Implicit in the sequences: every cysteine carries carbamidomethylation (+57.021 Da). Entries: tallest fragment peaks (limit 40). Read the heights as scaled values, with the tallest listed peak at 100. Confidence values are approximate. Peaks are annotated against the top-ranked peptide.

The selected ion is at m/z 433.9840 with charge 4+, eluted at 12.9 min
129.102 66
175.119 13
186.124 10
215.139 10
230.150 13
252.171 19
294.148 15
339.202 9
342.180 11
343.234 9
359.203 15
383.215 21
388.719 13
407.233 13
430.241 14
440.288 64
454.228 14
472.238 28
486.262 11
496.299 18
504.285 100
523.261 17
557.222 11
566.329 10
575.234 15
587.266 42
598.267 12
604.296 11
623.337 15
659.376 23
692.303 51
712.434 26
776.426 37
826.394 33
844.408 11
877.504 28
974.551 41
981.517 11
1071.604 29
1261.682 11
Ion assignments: 129.10 (y1-H2O), 230.15 (y2-CH4SO), 252.17 (b2-H2O), 294.15 (y2), 339.20 (b3-H2O), 343.23 (y3-CH4SO), 388.72 (y7(2+)), 407.23 (y3), 440.29 (y4-CH4SO), 454.23 (b4-H2O), 472.24 (b4), 504.29 (y4), 587.27 (b5), 712.43 (y7-CH4SO), 776.43 (y7), 826.39 (b7-H2O), 844.41 (b7), 1261.68 (y11)
Best candidate: [Formyl]-LKSDDKELSGKPLM[Oxidation]K - 0.90
Mods: formylation on the N-terminus and oxidation on M14; Precursor error: -0.5 ppm; Matched intensity: 57%; Cleavages seen: 7 of 14; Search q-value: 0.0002; Source protein: Elongation factor Tu, chloroplastic (CHLRE_12g516200v5, A8JHX9); Protein's organism: Chlamydomonas reinhardtii; Measured neutral mass: 1731.907 Da; Stretches of unproven order: L1-D4, K6-E7, S9-K11, M14-K15

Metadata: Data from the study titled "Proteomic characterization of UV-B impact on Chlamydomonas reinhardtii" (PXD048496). Source organism: Chlamydomonas reinhardtii. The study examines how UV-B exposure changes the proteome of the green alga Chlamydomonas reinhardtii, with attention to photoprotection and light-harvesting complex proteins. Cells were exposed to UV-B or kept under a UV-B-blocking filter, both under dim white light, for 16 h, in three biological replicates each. Experimental condition: material: cells, membrane-enriched pellet; treatment: control (UV-B blocked); time: 16 h; medium: High Salt Medium. Proteins were digested with trypsin. These spectra were measured on Q Exactive HF.